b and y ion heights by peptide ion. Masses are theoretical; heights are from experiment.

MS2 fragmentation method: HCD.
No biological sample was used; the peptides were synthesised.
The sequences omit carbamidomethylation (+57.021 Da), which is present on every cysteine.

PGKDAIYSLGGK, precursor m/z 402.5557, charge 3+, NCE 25
147.113,9 (y1)
155.081,2 (b2)
187.624,1 (y4++)
199.605,2 (b4++)
204.134,8 (y2)
231.140,4 (y5++)
235.124,3 (b5++)
261.156,40 (y3)
283.176,6 (b3)
291.666,28 (b6++)
312.671,27 (y6++)
369.213,1 (y7++)
373.198,7 (b7++)
374.240,34 (y4)
398.203,5 (b4)
416.714,3 (b8++)
461.272,92 (y5)
469.241,18 (b5)
473.256,1 (b9++)
526.293,2 (y10++)
554.803,17 (y11++)
582.325,25 (b6)
624.335,100 (y6)
737.419,3 (y7)
745.388,3 (b7)
808.456,1 (y8)
832.420,4 (b8)
923.483,2 (y9)

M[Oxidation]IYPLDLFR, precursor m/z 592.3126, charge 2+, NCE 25
175.119,2 (y1)
261.127,44 (b2)
322.187,2 (y2)
332.195,1 (y5++)
380.721,7 (y6++)
424.190,43 (b3)
435.271,4 (y3)
462.253,15 (y7++)
521.243,1 (b4)
550.298,3 (y4)
634.327,1 (b5)
663.382,3 (y5)
749.354,1 (b6)
760.435,100 (y6)
862.438,1 (b7)
923.499,71 (y7)
1009.506,1 (b8)
1036.583,3 (y8)

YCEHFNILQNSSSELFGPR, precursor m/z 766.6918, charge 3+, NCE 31
175.119,24 (y1)
272.172,11 (y2)
324.101,6 (b2)
329.193,42 (y3)
426.161,8 (b6++)
476.262,39 (y4)
482.703,22 (b7++)
539.245,5 (b8++)
589.346,36 (y5)
590.203,13 (b4)
718.388,25 (y6)
737.271,16 (b5)
805.420,56 (y7)
851.314,60 (b6)
892.452,73 (y8)
964.398,100 (b7)
979.484,66 (y9)
1077.482,53 (b8)
1093.527,77 (y10)
1205.541,28 (b9)
1221.586,27 (y11)

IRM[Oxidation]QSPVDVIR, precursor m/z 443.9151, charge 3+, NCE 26
175.119,6 (y1)
270.192,2 (b2)
273.147,5 (b4++)
288.203,8 (y2)
316.663,29 (b5++)
349.713,49 (y6++)
365.189,25 (b6++)
387.271,18 (y3)
393.229,3 (y7++)
414.723,3 (b7++)
417.228,4 (b3)
472.237,2 (b8++)
502.298,100 (y4)
545.286,13 (b4)
601.367,32 (y5)
608.827,5 (y10++)
632.318,48 (b5)
698.420,95 (y6)
785.452,4 (y7)
828.440,2 (b7)
943.467,1 (b8)

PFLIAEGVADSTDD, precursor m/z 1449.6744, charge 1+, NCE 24
245.128,2 (b2)
358.213,9 (b3)
471.297,15 (b4)
542.334,14 (b5)
623.216,4 (y6)
671.376,50 (b6)
728.398,54 (b7)
779.305,24 (y8)
827.466,100 (b8)
898.503,58 (b9)
908.348,35 (y9)
979.385,56 (y10)
1013.530,80 (b10)
1092.469,16 (y11)
1100.562,34 (b11)
1201.610,21 (b12)
1205.553,11 (y12)
1316.637,50 (b13)

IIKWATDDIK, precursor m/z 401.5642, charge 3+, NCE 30
147.113,50 (y1)
227.175,7 (b2)
260.197,83 (y2)
296.153,1 (y5++)
357.221,3 (b6++)
375.224,16 (y3)
488.759,30 (y8++)
490.251,17 (y4)
541.350,3 (b4)
545.301,7 (y9++)
591.298,28 (y5)
612.387,2 (b5)
662.336,43 (y6)
848.415,100 (y7)
943.488,1 (b8)
976.510,3 (y8)

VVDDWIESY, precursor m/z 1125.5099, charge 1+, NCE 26
199.144,8 (b2)
269.113,6 (y2)
314.171,4 (b3)
398.156,4 (y3)
429.198,43 (b4)
511.240,5 (y4)
615.277,100 (b5)
697.319,8 (y5)
728.361,65 (b6)
857.404,36 (b7)
927.373,1 (y7)
944.436,14 (b8)